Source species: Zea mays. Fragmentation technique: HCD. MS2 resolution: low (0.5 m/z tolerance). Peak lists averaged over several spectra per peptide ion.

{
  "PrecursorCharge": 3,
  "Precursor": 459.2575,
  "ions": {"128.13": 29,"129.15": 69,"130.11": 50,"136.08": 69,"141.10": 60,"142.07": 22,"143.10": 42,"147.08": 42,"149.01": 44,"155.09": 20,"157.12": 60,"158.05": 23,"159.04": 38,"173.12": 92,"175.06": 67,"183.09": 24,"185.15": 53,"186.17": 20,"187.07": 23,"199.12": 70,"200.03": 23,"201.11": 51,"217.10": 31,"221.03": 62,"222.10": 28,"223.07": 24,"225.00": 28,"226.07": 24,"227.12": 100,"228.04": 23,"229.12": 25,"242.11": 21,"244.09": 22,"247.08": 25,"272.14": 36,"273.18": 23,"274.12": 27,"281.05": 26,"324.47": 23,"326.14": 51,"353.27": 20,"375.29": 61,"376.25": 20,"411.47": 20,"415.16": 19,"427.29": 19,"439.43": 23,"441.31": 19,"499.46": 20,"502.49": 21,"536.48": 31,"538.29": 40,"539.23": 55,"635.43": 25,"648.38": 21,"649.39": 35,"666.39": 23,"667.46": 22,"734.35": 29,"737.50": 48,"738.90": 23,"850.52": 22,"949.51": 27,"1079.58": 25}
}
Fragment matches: 175.06 -> y1 +R; 274.12 -> y2 +V; 375.29 -> y3 +T; 538.29 -> y4 +Y; 666.39 -> y5 +Q; 737.50 -> y6 +A; 850.52 -> y7 +I; 949.51 -> y8 +V; 201.11 -> b2 +VT; 427.29 -> b4 +PE; 157.12 -> y1-H2O; 648.38 -> y5-H2O; 183.09 -> b2-H2O; 173.12 -> a2; 136.08 -> imm. Y; 376.25 -> y3 M+1
Interpretation: VTPEVIAQYTVR
Probability correct: 0.99
PTMs: none; Share of listed intensity explained: 30%; Cleavages seen: 9 of 11; Order taken from the database: V1-T2, P3-E4